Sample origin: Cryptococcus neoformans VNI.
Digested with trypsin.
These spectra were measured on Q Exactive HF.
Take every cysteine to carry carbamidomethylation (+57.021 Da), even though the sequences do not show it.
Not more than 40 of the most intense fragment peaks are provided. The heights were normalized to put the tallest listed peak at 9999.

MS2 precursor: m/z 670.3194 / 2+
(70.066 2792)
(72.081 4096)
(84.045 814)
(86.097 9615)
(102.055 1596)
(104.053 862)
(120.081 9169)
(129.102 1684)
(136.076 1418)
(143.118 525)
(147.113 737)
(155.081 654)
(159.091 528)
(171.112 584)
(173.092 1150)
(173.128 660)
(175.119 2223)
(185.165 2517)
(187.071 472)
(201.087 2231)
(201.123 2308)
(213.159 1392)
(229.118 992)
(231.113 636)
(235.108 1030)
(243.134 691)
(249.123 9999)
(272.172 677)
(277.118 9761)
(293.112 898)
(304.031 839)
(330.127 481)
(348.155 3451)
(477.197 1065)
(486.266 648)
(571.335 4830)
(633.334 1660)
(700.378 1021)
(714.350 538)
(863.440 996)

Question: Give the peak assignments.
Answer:
70.066 Imm-P
84.045 Imm-E-18
86.097 Imm-L/I
102.055 Imm-E
120.081 Imm-F
136.076 Imm-Y
159.091 Imm-W
173.092 int(EA-28)
175.119 y1
201.087 int(EA)
249.123 a2
277.118 b2
293.112 int(EY)
330.127 int(EAE)
348.155 b3
477.197 b4
571.335 y4
700.378 y5
863.440 y6

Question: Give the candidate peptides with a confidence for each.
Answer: FEAEYEPLWR
Certainty: 99%
Close rivals: n/a